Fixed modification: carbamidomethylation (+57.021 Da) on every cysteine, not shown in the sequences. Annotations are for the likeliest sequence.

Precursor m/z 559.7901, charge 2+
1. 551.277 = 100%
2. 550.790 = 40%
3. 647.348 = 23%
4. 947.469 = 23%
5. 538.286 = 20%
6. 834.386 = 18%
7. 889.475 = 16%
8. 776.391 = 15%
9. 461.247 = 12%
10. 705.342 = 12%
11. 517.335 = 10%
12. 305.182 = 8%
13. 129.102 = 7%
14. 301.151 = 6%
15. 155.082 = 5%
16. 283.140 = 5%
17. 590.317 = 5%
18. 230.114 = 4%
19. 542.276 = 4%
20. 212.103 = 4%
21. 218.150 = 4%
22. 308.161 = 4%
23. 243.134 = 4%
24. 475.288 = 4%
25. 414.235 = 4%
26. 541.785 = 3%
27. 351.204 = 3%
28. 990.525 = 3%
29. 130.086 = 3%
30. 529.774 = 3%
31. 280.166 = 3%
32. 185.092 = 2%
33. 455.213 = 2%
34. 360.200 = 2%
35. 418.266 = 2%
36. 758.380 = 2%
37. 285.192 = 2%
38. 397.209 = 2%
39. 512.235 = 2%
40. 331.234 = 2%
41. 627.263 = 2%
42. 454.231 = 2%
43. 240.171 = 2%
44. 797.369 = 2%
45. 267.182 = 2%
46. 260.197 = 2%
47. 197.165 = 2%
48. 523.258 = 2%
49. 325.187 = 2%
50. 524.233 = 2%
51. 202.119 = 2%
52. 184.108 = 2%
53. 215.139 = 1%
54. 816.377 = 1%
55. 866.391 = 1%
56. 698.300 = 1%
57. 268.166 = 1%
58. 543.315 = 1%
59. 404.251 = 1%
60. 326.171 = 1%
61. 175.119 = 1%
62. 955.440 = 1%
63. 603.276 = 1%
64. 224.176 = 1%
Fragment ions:
129.102 y1-18
130.086 y1-17
215.139 int. LE-28
218.150 y2
243.134 int. LE
267.182 b2-18
268.166 b2-17
285.192 b2
305.182 y3
397.209 b3-17
404.251 y4
414.235 b3
475.288 y5
512.235 b4-17
551.277 precursor-17^2+
590.317 y6
627.263 b5-17
698.300 b6-17
705.342 y7
797.369 b7-17
816.377 y8-18
834.386 y8
947.469 y9
955.440 b9-17
Sequences that fit:
1. (+43.01)-KLEDDAVSAK, strong
Modifications: carbamylation on the N-terminus
Chemical formula: C46H79N13O19
Calculated mass: 1117.5615 Da
Mass error: +3.7 ppm
Share of listed intensity explained: 49%
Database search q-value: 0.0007
Observed mass: 1117.566 Da
Order not fixed by the main ion series: A9-K10

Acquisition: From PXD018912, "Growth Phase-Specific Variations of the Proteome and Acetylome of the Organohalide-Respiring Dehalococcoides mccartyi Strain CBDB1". Taxon: Dehalococcoides mccartyi CBDB1. Sample details: strain: CBDB1; material: cells; medium: carbonate-buffered synthetic medium with acetate, hydrogen and 1,2,3-trichlorobenzene. Protease: trypsin.